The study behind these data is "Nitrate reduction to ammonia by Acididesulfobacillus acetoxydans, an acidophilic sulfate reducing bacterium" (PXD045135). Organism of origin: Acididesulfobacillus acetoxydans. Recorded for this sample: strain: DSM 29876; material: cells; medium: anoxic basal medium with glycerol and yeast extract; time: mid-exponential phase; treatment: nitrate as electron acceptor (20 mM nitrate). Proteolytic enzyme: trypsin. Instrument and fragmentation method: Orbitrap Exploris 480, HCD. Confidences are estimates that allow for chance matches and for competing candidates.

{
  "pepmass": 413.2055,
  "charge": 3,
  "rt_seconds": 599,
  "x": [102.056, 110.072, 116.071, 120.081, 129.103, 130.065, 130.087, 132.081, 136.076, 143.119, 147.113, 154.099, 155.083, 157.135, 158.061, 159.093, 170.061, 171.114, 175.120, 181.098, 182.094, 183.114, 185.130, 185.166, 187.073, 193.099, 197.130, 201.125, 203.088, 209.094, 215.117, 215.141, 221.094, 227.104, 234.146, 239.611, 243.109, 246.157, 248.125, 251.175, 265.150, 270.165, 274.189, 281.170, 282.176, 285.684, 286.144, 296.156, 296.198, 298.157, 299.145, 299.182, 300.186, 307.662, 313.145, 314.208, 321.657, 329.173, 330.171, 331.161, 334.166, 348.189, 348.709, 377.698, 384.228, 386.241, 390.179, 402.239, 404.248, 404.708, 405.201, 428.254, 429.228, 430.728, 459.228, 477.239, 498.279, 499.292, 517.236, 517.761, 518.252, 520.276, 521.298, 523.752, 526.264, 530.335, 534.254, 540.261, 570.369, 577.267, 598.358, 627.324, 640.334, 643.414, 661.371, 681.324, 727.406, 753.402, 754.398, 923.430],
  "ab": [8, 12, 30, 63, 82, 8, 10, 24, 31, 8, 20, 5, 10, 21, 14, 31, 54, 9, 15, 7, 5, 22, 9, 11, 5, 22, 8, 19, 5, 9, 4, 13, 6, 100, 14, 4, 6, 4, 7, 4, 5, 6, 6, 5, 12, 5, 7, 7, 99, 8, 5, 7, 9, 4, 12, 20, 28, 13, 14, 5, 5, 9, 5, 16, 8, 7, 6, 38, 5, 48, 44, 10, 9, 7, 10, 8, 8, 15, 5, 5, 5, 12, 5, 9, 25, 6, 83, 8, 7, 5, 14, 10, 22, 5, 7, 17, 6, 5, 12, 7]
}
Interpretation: WKNQFGENSK
Assignment confidence: very high, 99%
Mods: none
Chemical formula: C55H80N16O17
Error: +4.8 ppm
Intensity explained: 30%
Backbone bonds with an ion: 9 of 9
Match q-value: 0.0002
Fragment ions:
147.113,y1
234.146,y2
348.189,y3
477.239,y4
534.254,y5
681.324,y6
405.201,y7(2+)
923.430,y8
526.264,y9(2+)
429.228,b3
215.117,b3(2+)
129.103,y1-H2O
130.087,y1-NH3
331.161,y3-NH3
459.228,y4-H2O
517.236,y5-NH3
298.157,b2-NH3
540.261,b4-NH3
390.179,internal NQF
102.056,immonium E
120.081,immonium F
159.093,immonium W